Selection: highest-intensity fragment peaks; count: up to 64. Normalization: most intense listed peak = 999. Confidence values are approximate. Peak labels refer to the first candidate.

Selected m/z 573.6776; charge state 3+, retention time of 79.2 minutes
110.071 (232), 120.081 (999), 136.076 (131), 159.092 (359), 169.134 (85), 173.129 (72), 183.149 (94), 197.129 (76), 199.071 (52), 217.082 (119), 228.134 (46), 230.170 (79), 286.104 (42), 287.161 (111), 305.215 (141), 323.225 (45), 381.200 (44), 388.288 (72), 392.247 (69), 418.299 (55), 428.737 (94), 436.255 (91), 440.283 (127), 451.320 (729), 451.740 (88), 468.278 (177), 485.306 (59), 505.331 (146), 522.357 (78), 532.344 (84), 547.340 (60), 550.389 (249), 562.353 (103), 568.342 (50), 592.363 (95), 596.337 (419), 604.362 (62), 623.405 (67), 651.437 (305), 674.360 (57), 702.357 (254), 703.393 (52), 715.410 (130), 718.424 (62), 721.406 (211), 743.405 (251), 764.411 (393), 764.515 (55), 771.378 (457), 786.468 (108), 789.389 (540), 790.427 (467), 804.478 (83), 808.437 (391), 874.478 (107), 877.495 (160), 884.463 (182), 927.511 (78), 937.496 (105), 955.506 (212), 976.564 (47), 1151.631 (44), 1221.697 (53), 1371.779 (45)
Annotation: 120.081 [imm(F)]; 305.215 [tag ion]; 392.247 [b1]; 451.320 [y1]; 505.331 [b2]; 550.389 [y2]; 592.363 [b3]; 651.437 [y3]; 703.393 [b4-H2O]; 721.406 [b4]; 764.515 [y4]; 790.427 [b5-H2O]; 808.437 [b5]; 927.511 [a6]; 937.496 [b6-H2O]; 955.506 [b6]; 1151.631 [b8-H2O]
Suggested sequence: [TMTpro]-SISESFLTVK[TMTpro]
Match confidence: 99%
Other contenders: none close
Precursor mass error: -0.1 ppm; Bonds covered: 9 of 9; Species: Rattus norvegicus; Residues whose order the peaks leave open: none

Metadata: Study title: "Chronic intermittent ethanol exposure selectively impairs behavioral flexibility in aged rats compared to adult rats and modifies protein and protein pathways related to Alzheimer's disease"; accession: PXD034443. The specimen is from Rattus norvegicus. Sample conditions: material: hippocampus; time: young adult (8 weeks old at start); tmt mix: ethanol gavage and water gavage rats; fraction: 11. The peptides come from proteins digested with trypsin. The mass spectrometer used for acquisition was Q Exactive HF.